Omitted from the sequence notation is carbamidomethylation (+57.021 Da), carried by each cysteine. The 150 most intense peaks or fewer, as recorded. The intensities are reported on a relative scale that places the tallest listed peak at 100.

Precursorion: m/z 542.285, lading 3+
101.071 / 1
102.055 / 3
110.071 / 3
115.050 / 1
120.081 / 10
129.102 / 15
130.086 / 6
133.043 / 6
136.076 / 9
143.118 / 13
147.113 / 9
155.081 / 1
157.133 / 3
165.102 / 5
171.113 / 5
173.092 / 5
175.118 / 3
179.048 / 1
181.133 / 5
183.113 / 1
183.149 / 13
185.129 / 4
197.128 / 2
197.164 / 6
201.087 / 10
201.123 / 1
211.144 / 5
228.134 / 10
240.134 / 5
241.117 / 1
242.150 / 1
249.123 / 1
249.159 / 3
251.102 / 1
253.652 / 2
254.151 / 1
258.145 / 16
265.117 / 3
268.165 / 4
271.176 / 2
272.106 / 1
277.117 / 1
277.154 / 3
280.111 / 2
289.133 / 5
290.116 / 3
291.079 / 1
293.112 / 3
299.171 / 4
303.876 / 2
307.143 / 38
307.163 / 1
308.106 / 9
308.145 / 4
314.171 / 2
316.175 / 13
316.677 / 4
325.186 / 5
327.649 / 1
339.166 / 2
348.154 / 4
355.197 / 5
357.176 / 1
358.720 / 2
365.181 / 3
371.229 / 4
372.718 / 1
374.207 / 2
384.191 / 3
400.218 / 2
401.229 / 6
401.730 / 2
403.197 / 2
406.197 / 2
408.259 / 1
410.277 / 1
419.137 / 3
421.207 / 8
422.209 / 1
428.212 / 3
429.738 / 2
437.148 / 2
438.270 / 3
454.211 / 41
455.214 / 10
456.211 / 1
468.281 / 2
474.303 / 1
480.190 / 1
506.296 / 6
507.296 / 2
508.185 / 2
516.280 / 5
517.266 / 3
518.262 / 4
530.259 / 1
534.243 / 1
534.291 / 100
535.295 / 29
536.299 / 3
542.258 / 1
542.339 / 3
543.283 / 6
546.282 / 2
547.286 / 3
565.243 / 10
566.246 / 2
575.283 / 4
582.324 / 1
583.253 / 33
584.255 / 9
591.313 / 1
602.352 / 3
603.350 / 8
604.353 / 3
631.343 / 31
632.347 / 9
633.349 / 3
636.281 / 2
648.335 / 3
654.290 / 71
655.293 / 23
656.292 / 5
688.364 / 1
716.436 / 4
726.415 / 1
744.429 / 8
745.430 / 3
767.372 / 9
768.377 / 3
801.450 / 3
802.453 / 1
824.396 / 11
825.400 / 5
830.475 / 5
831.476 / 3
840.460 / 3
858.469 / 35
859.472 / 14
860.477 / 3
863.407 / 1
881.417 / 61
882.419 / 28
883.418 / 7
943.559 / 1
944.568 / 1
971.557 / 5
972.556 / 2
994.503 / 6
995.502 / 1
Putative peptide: KEYLPIGGLAEFCK (99%)
Elemental formula: C75H117N17O21S
Theoretical neutral mass: 1623.8331 Da
Observed mass: 1623.833 Da
Peptide ends: one end was not made by the enzyme
Order not fixed by the main ion series: K1-E2
Interpreted peaks:
ion	m/z
imm E	102.055
int. GG	115.050
imm F	120.081
y1-H2O	129.102
y1-NH3	130.086
imm C(cam)	133.043
imm Y	136.076
int. IG-CO	143.118
y1	147.113
int. LA-CO	157.133
int. IG	171.113
int. AE-CO	173.092
int. LP-CO	183.149
int. LA	185.129
int. AE	201.087
int. LP	211.144
int. IGG	228.134
b2-H2O	240.134
b2-NH3	241.117
int. GLA	242.150
int. EF-CO	249.123
int. YL-CO	249.159
b2	258.145
int. EY-CO	265.117
int. PIG	268.165
int. EF	277.117
int. YL	277.154
int. FC-CO	280.111
y2-H2O	289.133
y2-NH3	290.116
int. EY	293.112
int. GGLA	299.171
y2	307.143
int. FC	308.106
y2 M+1	308.145
int. LAE	314.171
b5²⁺	316.175
b5²⁺ M+1	316.677
int. PIGG	325.186
y5²⁺	327.649
int. AEF	348.154
b6²⁺	372.718
int. YLP	374.207
y6²⁺	384.191
b7²⁺	401.229
b7²⁺ M+1	401.730
b3-H2O	403.197
int. EYL	406.197
int. EFC-H2O	419.137
b3	421.207
b3 M+1	422.209
b8²⁺	429.738
int. EFC	437.148
int. PIGGL	438.270
y3	454.211
y3 M+1	455.214
a4	506.296
a4 M+1	507.296
int. AEFC	508.185
b4-H2O	516.280
b4-NH3	517.266
b4	534.291
b4 M+1	535.295
b4 M+2	536.299
y10²⁺	546.282
y4-H2O	565.243
y4-H2O M+1	566.246
y4	583.253
y4 M+1	584.255
a5	603.350
a5 M+1	604.353
b5	631.343
b5 M+1	632.347
b5 M+2	633.349
y5-H2O	636.281
y5	654.290
y5 M+1	655.293
y5 M+2	656.292
a6	716.436
b6-H2O	726.415
b6	744.429
b6 M+1	745.430
y6	767.372
y6 M+1	768.377
b7	801.450
b7 M+1	802.453
y7	824.396
y7 M+1	825.400
a8	830.475
a8 M+1	831.476
b8-H2O	840.460
b8	858.469
b8 M+1	859.472
b8 M+2	860.477
y8-H2O	863.407
y8	881.417
y8 M+1	882.419
y8 M+2	883.418
a9	943.559
a9 M+1	944.568
b9	971.557
b9 M+1	972.556
y9	994.503
y9 M+1	995.502

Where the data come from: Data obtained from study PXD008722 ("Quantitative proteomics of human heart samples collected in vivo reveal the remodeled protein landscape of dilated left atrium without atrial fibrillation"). Organism of origin: Homo sapiens. The digest was prepared with trypsin. Instrument used: Q Exactive. Fragmentation used: HCD.